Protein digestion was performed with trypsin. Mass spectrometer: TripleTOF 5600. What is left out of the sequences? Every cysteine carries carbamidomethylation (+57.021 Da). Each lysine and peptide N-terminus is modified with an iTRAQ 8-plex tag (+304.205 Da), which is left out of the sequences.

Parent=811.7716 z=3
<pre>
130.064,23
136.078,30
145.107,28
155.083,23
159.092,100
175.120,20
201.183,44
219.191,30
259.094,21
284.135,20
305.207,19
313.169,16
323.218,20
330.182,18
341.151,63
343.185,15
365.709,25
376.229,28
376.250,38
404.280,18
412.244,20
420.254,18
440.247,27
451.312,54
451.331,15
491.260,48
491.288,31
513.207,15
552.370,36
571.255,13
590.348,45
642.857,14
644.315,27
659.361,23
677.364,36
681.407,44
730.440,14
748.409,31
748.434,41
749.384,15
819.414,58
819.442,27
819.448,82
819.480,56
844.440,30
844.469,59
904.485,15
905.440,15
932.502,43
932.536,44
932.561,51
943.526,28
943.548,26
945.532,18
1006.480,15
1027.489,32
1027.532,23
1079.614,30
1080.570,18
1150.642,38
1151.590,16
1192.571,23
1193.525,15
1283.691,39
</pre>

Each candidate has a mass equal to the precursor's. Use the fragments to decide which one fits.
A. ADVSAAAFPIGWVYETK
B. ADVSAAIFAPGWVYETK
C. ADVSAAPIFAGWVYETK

B, which is ADVSAAIFAPGWVYETK. Matched fragment ions of the b and y series: 10 for A, 14 for B and 10 for C.

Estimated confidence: near certain, 99%
Ion assignments: 136.078: imm(Y), 159.092: imm(W), 376.250: b1, 451.312: y1, 552.370: y2, 590.348: b3, 659.361: b4-H2O, 677.364: b4, 681.407: y3, 748.409: b5, 819.448: b6, 844.469: y4, 932.536: b7, 943.548: y5, 1079.614: b8, 1150.642: b9, 1283.691: y8